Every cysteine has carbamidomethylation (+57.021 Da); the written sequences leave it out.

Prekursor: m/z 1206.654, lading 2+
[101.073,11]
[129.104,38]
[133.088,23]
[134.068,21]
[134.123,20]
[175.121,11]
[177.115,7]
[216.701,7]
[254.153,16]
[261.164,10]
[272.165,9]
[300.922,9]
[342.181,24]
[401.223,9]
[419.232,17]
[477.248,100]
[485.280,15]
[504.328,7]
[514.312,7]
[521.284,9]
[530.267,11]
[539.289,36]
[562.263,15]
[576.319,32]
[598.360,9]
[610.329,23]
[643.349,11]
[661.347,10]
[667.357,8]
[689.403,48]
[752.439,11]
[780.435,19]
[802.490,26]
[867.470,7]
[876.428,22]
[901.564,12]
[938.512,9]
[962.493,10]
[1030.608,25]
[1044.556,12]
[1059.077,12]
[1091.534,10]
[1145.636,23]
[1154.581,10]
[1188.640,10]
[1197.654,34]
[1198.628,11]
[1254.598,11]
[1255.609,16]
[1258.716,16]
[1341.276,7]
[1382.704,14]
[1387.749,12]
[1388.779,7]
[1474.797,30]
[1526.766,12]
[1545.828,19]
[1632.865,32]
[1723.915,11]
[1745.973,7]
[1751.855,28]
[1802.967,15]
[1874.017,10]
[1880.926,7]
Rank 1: [Gln->pyro-Glu]-QALKDAGLSASEIDEVILVGGSTR
Confidence in the match: 99%
Close rivals: none
Monoisotopic mass: 2411.2544 Da
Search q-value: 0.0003
Protein match: Chaperone protein DnaK (dnaK, A0AAW8R8X6)
Organism: Carnobacterium divergens
What each peak is:
imm. Q 101.073
y1 175.121
internal LSA-H2O 254.153
internal LSA 272.165
y5 477.248
b5-H2O 521.284
b5 539.289
y6 576.319
b6 610.329
b7 667.357
y7 689.403
a8 752.439
b8 780.435
y8 802.490
b9 867.470
y9 901.564
b10 938.512
y10 1030.608
y21^2 1059.077
y11 1145.636
b12 1154.581
p-H2O^2 1197.654
y12 1258.716
b14 1382.704
y13 1387.749
y14 1474.797
y15 1545.828
y16 1632.865
b17 1723.915
y17 1745.973
y18 1802.967
y19 1874.017

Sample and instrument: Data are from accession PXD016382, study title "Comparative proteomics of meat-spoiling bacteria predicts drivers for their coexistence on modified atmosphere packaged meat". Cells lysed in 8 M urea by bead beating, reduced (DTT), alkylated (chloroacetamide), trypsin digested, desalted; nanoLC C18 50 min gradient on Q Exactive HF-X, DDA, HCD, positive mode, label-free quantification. The peptides come from proteins digested with trypsin. For these measurements the instrument was Q Exactive HF-X and fragmentation was done by HCD.